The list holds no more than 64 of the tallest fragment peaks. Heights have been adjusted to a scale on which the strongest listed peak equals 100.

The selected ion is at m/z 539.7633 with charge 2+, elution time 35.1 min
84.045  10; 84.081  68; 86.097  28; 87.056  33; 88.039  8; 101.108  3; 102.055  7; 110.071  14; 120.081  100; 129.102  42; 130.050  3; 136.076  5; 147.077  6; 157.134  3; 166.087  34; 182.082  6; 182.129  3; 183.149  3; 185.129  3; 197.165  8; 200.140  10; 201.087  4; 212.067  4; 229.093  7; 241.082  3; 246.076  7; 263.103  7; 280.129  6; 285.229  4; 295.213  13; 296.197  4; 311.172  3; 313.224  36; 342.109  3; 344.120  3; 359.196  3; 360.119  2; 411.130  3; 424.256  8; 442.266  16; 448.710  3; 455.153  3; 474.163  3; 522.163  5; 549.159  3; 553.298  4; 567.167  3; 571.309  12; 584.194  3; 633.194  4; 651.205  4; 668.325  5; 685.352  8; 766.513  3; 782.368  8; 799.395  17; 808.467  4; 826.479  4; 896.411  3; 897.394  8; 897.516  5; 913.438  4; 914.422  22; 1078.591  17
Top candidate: KALEENNNF
Match confidence: toss-up
Not ruled out: KAIEENNNF, toss-up
Precursor neutral mass: 1077.512 Da
Marked peaks (best match):
120.081  Imm-F
84.081  Imm-K-NH3
313.224  b(3)+
166.087  y(1)+
87.056  Imm-N
86.097  Imm-L/I
799.395  b(7)+
442.266  b(4)+
295.213  b(3)-H2O+
571.309  b(5)+
84.045  Imm-E-H2O
200.140  b(2)+
782.368  b(7)-NH3+
424.256  b(4)-H2O+
685.352  b(6)+
263.103  y(2)-NH3+
102.055  Imm-E
229.093  internal NN
280.129  y(2)+
668.325  b(6)-NH3+
553.298  b(5)-H2O+
285.229  a(3)+
296.197  b(3)-NH3+
913.438  b(8)+
448.710  b(8)-NH3++
185.129  internal AL
101.108  a(1)+
182.129  b(2)-H2O+
896.411  b(8)-NH3+
157.134  internal AL-CO

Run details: Species listed for the study: Homo sapiens and Human immunodeficiency virus 1. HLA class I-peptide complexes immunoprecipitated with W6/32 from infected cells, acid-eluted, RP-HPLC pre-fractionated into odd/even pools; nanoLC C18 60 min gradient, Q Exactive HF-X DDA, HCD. Sample details: strain: CD4.221-C*12:02; material: B lymphoblastoid cells; treatment: HIV-1 NL4-3 PolV472A infection; genotype: virus Pol V472A mutant; time: 3 days post infection; extract: HLA class I peptides (W6/32 immunoprecipitation); fraction: even fraction pool. There was no protease digestion in this experiment.